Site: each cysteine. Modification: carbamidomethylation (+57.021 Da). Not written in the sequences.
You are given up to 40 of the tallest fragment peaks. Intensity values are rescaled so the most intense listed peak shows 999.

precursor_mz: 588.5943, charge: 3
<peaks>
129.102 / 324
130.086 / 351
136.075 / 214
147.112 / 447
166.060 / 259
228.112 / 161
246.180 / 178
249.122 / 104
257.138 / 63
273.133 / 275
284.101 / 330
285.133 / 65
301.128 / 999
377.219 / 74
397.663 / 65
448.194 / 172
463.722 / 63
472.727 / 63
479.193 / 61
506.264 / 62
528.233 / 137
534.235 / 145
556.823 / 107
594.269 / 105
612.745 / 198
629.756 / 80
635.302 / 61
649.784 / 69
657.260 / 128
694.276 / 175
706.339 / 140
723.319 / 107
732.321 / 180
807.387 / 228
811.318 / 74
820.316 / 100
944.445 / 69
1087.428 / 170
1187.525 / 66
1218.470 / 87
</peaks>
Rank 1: YHFEGGEHTAEEMVK
Estimated confidence: 99%
Elemental formula: C77H110N20O26S | Calculated monoisotopic mass: 1762.7621 Da | Matched intensity: 73% | Bonds covered: 12 of 14 | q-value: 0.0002 | Measured neutral mass: 1762.761 Da | Order not shown by the fragments: G5-E7
Peak assignments:
* 129.10 = y1-H2O
* 130.09 = y1-NH3
* 136.08 = immonium Y
* 147.11 = y1
* 246.18 = y2
* 257.14 = HF-CO internal
* 273.13 = a2
* 285.13 = HF internal
* 301.13 = b2
* 377.22 = y3
* 448.19 = b3
* 463.72 = y8-H2O++
* 472.73 = y8++
* 479.19 = b8++
* 506.26 = y4
* 534.24 = y14+++
* 594.27 = y11++
* 629.76 = b11++
* 635.30 = y5
* 649.78 = y12-H2O++
* 694.28 = b12++
* 706.34 = y6
* 723.32 = y13-H2O++
* 732.32 = y13++
* 807.39 = y7
* 820.32 = b7
* 944.45 = y8
* 1187.53 = y11

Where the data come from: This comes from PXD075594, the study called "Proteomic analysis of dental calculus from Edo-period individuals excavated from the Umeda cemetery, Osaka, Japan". Recorded for this sample: organism: Homo sapiens; material: dental calculus (archaeological). The proteins were cleaved with trypsin. The instrument in this experiment was Q Exactive Plus; ions were fragmented by HCD.